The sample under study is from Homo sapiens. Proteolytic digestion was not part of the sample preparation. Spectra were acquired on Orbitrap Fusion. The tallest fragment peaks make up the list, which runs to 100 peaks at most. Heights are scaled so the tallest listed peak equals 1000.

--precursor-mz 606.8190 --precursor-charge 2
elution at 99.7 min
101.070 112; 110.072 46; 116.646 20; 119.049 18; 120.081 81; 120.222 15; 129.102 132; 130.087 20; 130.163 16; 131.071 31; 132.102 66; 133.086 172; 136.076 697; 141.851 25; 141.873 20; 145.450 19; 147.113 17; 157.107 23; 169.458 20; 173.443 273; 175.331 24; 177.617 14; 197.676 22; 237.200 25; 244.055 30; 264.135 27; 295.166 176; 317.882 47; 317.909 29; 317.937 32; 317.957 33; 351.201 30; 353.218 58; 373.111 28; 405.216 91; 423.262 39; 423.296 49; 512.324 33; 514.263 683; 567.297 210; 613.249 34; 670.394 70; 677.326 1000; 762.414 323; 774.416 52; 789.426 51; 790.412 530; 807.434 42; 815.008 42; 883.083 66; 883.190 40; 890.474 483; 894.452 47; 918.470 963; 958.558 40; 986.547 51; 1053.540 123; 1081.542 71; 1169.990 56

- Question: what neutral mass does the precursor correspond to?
  (m/z − 1.00728) × 2 = 1211.623 Da.

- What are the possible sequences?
  1. REIDYIQYL: 99%

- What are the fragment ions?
    101.070 Imm-Q
  132.102 y1
  136.076 Imm-Y
  295.166 y2
  405.216 y3-H2O
  514.263 b4
  677.326 b5
  762.414 a6
  790.412 b6
  890.474 a7
  918.470 b7
  1053.540 a8
  1081.542 b8

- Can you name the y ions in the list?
  y1 and y2.

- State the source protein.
  Olfactomedin-like protein 1 (OLFML1, Q6UWY5), residues 97 to 105.

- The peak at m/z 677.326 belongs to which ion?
  The peak at m/z 677.326 is assigned to b5, which represents the first 5 residues (REIDY), charge 1+.